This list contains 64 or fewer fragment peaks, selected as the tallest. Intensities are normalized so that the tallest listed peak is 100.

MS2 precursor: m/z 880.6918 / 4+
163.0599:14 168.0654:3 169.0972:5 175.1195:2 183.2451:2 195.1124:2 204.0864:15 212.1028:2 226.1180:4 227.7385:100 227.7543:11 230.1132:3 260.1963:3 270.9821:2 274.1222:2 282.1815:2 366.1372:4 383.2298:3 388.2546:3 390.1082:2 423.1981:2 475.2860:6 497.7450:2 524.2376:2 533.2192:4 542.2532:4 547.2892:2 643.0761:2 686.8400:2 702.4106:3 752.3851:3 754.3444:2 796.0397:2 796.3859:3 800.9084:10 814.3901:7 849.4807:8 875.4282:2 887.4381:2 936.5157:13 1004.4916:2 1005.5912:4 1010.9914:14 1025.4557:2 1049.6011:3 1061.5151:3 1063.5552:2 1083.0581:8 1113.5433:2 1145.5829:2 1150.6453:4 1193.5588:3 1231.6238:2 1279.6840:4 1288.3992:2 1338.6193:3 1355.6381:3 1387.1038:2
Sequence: DSTQTPAITPQSQPAATNSSASVETLSFNLSGALK (prob. 90%)
Calculated monoisotopic mass: 3518.7377 Da
Error: +0.1 ppm
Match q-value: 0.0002
Fragment matches:
* 936.5157 = y9
* 1083.0581 = y22^2+
* 849.4807 = y8
* 814.3901 = b8
* 475.2860 = y5
* 1150.6453 = y11
* 542.2532 = internal-PAATNS
* 1279.6840 = y12
* 533.2192 = b5
* 1355.6381 = b13
* 702.4106 = y7
* 1049.6011 = y10
* 796.3859 = b8-H2O
* 388.2546 = y4
* 260.1963 = y2
* 1338.6193 = b13-NH3
* 383.2298 = internal-TPAI
* 282.1815 = internal-PAI

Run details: Proteolytic enzyme: trypsin. Fragmentation was carried out by HCD.